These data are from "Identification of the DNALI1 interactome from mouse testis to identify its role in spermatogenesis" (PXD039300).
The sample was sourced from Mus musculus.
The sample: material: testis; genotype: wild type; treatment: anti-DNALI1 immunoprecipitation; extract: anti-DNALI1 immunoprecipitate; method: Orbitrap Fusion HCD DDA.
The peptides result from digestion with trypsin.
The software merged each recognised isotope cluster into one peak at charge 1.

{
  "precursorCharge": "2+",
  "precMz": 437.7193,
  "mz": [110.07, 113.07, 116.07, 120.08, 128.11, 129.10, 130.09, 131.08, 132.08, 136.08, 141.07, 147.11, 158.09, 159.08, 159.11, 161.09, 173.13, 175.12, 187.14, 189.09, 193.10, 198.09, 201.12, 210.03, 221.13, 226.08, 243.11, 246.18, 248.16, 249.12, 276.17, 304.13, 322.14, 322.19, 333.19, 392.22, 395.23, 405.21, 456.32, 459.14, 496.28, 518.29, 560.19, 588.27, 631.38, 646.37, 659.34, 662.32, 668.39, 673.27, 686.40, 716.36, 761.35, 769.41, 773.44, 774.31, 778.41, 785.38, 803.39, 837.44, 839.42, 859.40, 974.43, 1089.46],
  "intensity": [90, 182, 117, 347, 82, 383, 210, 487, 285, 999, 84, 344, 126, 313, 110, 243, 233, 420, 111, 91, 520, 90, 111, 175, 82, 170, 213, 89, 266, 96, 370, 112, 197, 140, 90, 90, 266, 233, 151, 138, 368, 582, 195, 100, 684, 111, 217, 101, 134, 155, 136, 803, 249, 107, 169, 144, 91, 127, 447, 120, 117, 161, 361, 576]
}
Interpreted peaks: 120.08 (immonium F) | 129.10 (y1-H2O) | 130.09 (y1-NH3) | 131.08 (a2) | 136.08 (immonium Y) | 141.07 (b2-H2O) | 147.11 (y1) | 159.08 (b2) | 198.09 (b3-H2O) | 248.16 (y2) | 304.13 (GYT-H2O internal) | 322.14 (GYT internal) | 395.23 (y3) | 496.28 (y4) | 659.34 (y5) | 716.36 (y6) | 785.38 (y7-H2O) | 803.39 (y7)
What it could be:
1) ASGYTFTK [almost certain]
Modifications: none
Elemental formula: C40H59N9O13
Error: +0.9 ppm
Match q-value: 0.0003
Organism: Mus musculus
Residues the ladder does not order: none